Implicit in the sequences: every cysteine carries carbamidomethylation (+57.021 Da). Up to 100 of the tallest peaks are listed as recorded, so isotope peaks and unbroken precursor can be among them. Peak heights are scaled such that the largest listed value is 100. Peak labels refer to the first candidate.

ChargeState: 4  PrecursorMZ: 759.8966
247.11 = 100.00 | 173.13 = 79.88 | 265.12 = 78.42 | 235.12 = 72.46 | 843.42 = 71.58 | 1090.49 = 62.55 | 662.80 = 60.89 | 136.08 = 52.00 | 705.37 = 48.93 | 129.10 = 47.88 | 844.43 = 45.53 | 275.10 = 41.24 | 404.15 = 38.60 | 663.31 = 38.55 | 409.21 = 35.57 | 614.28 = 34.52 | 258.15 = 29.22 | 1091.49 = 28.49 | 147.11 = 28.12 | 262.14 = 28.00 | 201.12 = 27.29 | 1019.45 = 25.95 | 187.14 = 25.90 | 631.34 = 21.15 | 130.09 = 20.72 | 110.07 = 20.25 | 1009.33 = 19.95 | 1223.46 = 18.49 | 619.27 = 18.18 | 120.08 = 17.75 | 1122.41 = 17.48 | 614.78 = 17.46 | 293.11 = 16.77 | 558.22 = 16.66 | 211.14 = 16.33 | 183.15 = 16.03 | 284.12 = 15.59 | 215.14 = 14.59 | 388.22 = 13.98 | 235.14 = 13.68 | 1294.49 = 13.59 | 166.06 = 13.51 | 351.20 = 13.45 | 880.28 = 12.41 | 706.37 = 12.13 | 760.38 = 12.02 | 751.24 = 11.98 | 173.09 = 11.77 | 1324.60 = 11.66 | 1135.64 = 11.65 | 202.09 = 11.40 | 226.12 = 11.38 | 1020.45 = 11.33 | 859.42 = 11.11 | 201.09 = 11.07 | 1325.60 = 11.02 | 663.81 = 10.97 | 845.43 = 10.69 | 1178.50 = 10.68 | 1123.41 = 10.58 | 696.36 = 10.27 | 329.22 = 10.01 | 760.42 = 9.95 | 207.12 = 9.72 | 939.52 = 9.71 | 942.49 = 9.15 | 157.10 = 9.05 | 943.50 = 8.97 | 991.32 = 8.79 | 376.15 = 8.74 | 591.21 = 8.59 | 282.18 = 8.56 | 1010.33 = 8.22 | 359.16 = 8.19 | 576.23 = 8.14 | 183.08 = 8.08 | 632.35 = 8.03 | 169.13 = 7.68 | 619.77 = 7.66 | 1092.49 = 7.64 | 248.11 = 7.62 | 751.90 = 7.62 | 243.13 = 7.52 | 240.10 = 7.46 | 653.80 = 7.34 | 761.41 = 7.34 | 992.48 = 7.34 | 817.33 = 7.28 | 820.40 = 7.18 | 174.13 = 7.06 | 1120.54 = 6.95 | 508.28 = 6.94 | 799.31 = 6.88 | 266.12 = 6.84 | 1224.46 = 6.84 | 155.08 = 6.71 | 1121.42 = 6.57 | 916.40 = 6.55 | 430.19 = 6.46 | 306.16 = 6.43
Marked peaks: 147.11 [y1 +K], 388.22 [y4 +SGP], 631.34 [y7 +GSV], 843.42 [y9 +PD], 942.49 [y10 +V], 201.12 [b2 +SL], 258.15 [b3 +G], 129.10 [y1-H2O], 130.09 [y1-NH3], 235.14 [y5-H2O^2+], 992.48 [y20-NH3^2+], 173.13 [a2], 174.13 [a2 isotope], 632.35 [y7 isotope], 844.43 [y9 isotope], 845.43 [y9 2nd isotope], 943.50 [y10 isotope]
Possible identities:
1. SLGVAPLLGNNKPDASKDSTEVPDGSVSGPK [0.90]
Elemental formula: C129H214N36O48 | Precursor mass error: +5.3 ppm | Bond coverage: 7 of 30 | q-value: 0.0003 | From protein: Transport and Golgi organization protein 1 homolog (Mia3, Q8BI84) | Observed mass: 3035.557 Da

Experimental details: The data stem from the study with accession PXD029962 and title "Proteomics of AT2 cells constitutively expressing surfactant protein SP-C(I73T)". organism=Mus musculus. Recorded for this sample: strain: C57BL/6J; material: isolated lung alveolar type 2 cells; genotype: Sftpc I73T knock-in (I73T/CreERT). The peptides result from digestion with trypsin. Acquisition details: instrument Q Exactive HF, fragmentation HCD.